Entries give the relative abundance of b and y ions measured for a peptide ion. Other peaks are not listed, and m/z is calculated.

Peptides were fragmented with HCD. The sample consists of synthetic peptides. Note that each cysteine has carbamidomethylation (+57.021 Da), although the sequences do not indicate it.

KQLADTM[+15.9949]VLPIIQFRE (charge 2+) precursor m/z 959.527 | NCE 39
  148.060, 0.02 = y1
  257.161, 0.20 = b2
  304.162, 0.10 = y2
  370.245, 0.21 = b3
  441.282, 0.12 = b4
  451.230, 0.12 = y3
  556.309, 0.11 = b5
  557.302, 0.02 = b10²⁺
  579.289, 0.20 = y4
  657.357, 0.03 = b6
  692.373, 0.16 = y5
  804.392, 0.03 = b7
  805.457, 0.05 = y6
  902.509, 1.00 = y7
  1015.594, 0.40 = y8
  1114.662, 0.24 = y9
  1261.697, 0.02 = y10
  1362.745, 0.02 = y11

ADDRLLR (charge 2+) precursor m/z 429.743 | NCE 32
  175.119, 0.41 = y1
  187.071, 0.04 = b2
  279.198, 0.26 = y4²⁺
  288.203, 0.08 = y2
  302.098, 0.01 = b3
  336.711, 1.00 = y5²⁺
  394.225, 0.03 = y6²⁺
  401.287, 0.12 = y3
  458.199, 0.05 = b4
  571.283, 0.06 = b5
  684.367, 0.06 = b6

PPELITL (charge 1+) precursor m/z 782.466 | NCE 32
  132.102, 0.02 = y1
  195.113, 0.11 = b2
  233.150, 0.06 = y2
  324.155, 0.45 = b3
  346.234, 0.02 = y3
  437.239, 1.00 = b4
  459.318, 0.01 = y4
  550.324, 0.83 = b5
  651.371, 0.21 = b6
  685.413, 0.14 = y6